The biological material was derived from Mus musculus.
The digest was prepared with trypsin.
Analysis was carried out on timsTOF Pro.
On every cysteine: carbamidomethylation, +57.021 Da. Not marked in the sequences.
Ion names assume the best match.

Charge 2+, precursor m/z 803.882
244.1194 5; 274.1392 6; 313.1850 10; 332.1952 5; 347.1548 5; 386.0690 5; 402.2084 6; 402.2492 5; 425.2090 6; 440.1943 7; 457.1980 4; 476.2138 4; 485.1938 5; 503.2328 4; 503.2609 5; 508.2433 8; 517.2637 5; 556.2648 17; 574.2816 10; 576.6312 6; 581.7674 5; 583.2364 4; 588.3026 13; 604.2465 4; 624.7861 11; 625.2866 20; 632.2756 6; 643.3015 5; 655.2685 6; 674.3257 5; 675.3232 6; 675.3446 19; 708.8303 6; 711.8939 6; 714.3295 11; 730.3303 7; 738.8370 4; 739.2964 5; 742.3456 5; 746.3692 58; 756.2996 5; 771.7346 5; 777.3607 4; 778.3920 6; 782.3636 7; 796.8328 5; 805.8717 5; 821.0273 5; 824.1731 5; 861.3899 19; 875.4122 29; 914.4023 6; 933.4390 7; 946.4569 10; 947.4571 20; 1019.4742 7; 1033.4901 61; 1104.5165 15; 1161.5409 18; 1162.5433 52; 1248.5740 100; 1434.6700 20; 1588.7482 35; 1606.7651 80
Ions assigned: {"int. SVS": 274.14, "y_3": 402.25, "y_10-H2O++": 508.24, "b_7-H2O": 556.26, "b_7": 574.28, "y_5": 588.30, "y_13++": 624.79, "b_8-H2O": 643.30, "y_14++": 674.33, "y_6": 675.34, "y_15-H2O++": 708.83, "b_9-H2O": 714.33, "y_7": 746.37, "b_10": 861.39, "y_8": 875.41, "b_11-H2O": 914.40, "y_9": 946.46, "b_12": 1019.47, "y_10": 1033.49, "y_11": 1104.52, "y_12": 1161.54, "y_13": 1248.57, "y_15": 1434.67, "precursor": 1606.77}
Putative IDs: {"TASVSGASAEASGEQVR": "99%"}
Mods: none | Formula: C63H107N21O28 | Theoretical neutral mass: 1605.7594 Da | Share of listed intensity explained: 63% | Source protein: Centrosomal protein of 170 kDa protein B (Cep170b, Q80U49) | Species: Mus musculus | Measured neutral mass: 1605.749 Da | Residues the ladder does not order: T1-A2, G13-E14, Q15-R17